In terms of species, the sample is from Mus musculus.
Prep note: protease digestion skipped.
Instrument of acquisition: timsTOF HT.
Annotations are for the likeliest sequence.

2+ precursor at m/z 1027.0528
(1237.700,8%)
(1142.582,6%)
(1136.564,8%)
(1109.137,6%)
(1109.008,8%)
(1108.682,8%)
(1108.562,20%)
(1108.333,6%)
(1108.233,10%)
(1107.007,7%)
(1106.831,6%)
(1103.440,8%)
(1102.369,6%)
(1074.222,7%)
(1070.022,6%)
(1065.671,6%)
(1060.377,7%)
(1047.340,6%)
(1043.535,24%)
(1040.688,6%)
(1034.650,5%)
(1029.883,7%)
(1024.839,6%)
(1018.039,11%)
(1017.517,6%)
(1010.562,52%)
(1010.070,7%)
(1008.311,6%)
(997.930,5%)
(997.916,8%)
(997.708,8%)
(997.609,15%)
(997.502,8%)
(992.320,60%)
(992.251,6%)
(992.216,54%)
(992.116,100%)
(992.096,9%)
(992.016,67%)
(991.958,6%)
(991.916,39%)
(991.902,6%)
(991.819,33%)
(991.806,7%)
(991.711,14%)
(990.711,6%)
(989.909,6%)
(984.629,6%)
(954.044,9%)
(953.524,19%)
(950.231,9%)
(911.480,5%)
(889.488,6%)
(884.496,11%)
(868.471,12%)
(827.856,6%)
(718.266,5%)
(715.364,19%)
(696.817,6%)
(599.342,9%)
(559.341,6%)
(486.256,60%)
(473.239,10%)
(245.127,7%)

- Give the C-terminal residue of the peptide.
  Glutamate, written E.

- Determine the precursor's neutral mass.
  First m/z − 1.00728, then × 2: 2052.091 Da.

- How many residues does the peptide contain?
  Number of residues: 19.

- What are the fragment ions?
  245.127 (b2+); 473.239 (b4+); 486.256 (y5+); 599.342 (y6+); 715.364 (b6+); 868.471 (b16++); 953.524 (b18++); 1010.562 (y10+); 1018.039 (parent-H2O++); 1043.535 (b9+); 1237.700 (y12+)

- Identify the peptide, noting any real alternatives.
  PFVELETNLPASRIPAGLE
How sure: 0.99

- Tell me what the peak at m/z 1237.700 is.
  The ion at m/z 1237.700 is y12+, corresponding to the last 12 residues (NLPASRIPAGLE), charge 1+.